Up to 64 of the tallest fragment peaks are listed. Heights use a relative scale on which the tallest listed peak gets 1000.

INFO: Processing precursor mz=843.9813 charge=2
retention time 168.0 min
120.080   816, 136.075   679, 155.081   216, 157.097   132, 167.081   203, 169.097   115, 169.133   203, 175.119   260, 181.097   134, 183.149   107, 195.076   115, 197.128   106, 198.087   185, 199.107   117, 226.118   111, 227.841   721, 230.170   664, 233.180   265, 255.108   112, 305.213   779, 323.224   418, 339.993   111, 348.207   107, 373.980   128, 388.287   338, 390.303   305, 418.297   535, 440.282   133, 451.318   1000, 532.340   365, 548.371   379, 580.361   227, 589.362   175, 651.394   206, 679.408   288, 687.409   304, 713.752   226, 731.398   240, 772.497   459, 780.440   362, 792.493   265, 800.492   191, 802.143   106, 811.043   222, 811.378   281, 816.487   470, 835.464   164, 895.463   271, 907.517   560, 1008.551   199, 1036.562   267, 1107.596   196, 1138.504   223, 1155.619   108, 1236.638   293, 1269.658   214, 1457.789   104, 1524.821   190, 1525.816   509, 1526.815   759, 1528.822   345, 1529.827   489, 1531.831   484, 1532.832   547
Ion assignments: 120.080 imm F, 305.213 intact tag, 390.303 a1, 418.297 b1, 451.318 y1, 532.340 b2, 580.361 y2, 651.394 y3, 679.408 b3, 780.440 y4, 792.493 b4, 835.464 precursor-NH3++, 895.463 y5, 907.517 b5, 1008.551 y6, 1036.562 b6, 1107.596 b7, 1155.619 y7, 1236.638 b8, 1269.658 y8
Top candidate: (tmtpro)-LNFLDEAEK(tmtpro)
Confidence in the match: almost certain
Modifications: a TMTpro tag on the N-terminus and a TMTpro tag on K9
Calculated mass: 1685.9485 Da
Mass error: -0.3 ppm
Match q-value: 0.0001
Observed mass: 1685.948 Da
Residues the ladder does not order: none

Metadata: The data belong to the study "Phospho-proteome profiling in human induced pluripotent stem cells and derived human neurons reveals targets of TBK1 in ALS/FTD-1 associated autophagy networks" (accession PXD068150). Sample source (organism): Homo sapiens. Recorded for this sample: method: TMTpro 18-plex, Orbitrap HCD MS2. The enzyme used for digestion was trypsin. Ion dissociation was performed by HCD.